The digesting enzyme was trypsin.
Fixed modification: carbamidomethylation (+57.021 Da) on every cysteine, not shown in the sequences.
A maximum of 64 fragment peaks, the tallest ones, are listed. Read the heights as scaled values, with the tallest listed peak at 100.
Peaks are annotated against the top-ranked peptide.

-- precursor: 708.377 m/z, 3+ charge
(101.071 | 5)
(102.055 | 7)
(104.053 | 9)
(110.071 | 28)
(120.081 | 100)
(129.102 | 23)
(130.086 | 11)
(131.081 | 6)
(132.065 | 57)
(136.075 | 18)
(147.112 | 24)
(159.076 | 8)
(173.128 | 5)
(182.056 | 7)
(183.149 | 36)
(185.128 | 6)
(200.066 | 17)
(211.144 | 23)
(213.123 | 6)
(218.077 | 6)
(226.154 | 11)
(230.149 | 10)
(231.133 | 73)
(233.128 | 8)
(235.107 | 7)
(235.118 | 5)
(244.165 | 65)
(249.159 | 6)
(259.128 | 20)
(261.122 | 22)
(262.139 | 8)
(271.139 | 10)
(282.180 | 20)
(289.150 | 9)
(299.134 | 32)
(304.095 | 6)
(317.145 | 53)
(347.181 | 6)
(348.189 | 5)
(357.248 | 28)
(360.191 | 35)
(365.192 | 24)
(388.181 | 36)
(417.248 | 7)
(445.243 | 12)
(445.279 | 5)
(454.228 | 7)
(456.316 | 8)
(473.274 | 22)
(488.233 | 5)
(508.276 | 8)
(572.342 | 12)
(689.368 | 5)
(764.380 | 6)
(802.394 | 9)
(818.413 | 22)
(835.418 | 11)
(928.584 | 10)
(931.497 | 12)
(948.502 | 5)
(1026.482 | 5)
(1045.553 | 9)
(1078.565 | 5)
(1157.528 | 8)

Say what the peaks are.
102.06: immonium E
110.07: immonium H
120.08: immonium F
129.10: y1-H2O
130.09: y1-NH3
136.08: immonium Y
147.11: y1
226.15: y2-H2O
244.17: y2
282.18: internal-PLA
347.18: b3-H2O
348.19: internal-LAY
365.19: b3
445.24: internal-PLAY
454.23: internal-PLNE
488.23: y4
689.37: b6
764.38: y6
818.41: b7
835.42: y7
931.50: b8
948.50: y8
1045.55: y9
1078.57: b9

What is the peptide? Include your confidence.
NLHPLNELFPLAYIEDPK
Estimated confidence: 0.99
Close rivals: none close

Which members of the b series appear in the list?
b3, b6, b7, b8 and b9.

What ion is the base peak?
That peak, m/z 120.081, is immonium F: the immonium ion of phenylalanine.

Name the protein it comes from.
Alpha-1-inhibitor 3 (A1i3, P14046), residues 154 to 171 (not unique: other genes encoding it, 2).

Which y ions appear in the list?
y1, y2, y4, y6, y7, y8 and y9.